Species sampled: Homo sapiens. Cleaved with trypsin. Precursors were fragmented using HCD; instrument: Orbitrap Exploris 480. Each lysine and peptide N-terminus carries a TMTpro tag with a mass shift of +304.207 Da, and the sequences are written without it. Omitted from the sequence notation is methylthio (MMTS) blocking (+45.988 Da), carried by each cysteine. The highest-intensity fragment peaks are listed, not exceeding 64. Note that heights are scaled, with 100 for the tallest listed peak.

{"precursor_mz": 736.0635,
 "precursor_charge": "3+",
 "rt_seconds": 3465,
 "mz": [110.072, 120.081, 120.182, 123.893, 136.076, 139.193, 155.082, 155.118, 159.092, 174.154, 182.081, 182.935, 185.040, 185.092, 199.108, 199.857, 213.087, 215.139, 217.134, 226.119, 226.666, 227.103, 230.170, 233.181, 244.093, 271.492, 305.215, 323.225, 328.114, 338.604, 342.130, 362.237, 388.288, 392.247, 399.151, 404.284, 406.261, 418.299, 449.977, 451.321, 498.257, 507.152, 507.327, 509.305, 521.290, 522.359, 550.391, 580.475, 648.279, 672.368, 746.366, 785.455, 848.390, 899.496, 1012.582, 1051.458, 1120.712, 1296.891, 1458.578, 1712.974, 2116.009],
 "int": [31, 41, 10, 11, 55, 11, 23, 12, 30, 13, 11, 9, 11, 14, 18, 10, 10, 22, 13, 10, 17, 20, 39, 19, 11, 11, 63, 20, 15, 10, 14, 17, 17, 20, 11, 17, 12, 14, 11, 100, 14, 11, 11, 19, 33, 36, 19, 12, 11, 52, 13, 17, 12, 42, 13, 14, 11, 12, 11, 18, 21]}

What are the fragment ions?
451.321: y1; 522.359: y2; 362.237: b1; 509.305: b2; 672.368: b3; 785.455: b4; 899.496: b5; 1012.582: b6; 342.130: int(PED); 120.081: Imm-F; 136.076: Imm-Y; 305.215: tag ion

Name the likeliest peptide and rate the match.
* GFYINLPEDTETAK - secure, 99%

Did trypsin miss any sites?
Missed sites: 0.

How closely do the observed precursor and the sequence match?
Against the calculated m/z of 736.0678, the error is -5.8 ppm.